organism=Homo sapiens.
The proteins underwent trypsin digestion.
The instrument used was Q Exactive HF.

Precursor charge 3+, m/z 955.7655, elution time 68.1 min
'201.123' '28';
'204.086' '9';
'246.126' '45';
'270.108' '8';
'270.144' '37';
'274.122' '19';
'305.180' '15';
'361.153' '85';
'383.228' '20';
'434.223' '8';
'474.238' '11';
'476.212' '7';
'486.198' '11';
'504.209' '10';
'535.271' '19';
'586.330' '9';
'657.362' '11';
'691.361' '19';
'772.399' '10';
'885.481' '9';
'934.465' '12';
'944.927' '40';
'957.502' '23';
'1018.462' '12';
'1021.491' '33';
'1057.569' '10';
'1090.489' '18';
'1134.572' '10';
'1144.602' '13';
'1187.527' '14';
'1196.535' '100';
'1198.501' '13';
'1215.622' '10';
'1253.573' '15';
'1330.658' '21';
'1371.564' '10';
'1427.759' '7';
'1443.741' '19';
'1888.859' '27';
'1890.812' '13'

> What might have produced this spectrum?
TVC[Carbamidomethyl]LPDGSFPSGSEC[Carbamidomethyl]HISGWGVTETGK
Reliability: 99%

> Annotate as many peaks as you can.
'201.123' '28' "b2";
'204.086' '9' "?";
'246.126' '45' "internal C[Carbamidomethyl]L-28";
'270.108' '8' "internal PDG";
'270.144' '37' "?";
'274.122' '19' "internal C[Carbamidomethyl]L";
'305.180' '15' "y3";
'361.153' '85' "b3";
'383.228' '20' "?";
'434.223' '8' "y4";
'474.238' '11' "b4";
'476.212' '7' "?";
'486.198' '11' "internal C[Carbamidomethyl]LPD";
'504.209' '10' "internal PDGSF";
'535.271' '19' "y5";
'586.330' '9' "?";
'657.362' '11' "?";
'691.361' '19' "y7";
'772.399' '10' "?";
'885.481' '9' "?";
'934.465' '12' "y9";
'944.927' '40' "y18^2";
'957.502' '23' "?";
'1018.462' '12' "y19^2";
'1021.491' '33' "y10";
'1057.569' '10' "?";
'1090.489' '18' "y21^2";
'1134.572' '10' "y11";
'1144.602' '13' "?";
'1187.527' '14' "y23-18^2";
'1196.535' '100' "y23^2";
'1198.501' '13' "?";
'1215.622' '10' "?";
'1253.573' '15' "?";
'1330.658' '21' "?";
'1371.564' '10' "?";
'1427.759' '7' "?";
'1443.741' '19' "?";
'1888.859' '27' "y18";
'1890.812' '13' "?"

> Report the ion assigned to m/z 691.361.
You are looking at y7 at m/z 691.361, which corresponds to the last 7 residues (GVTETGK), charge 1+.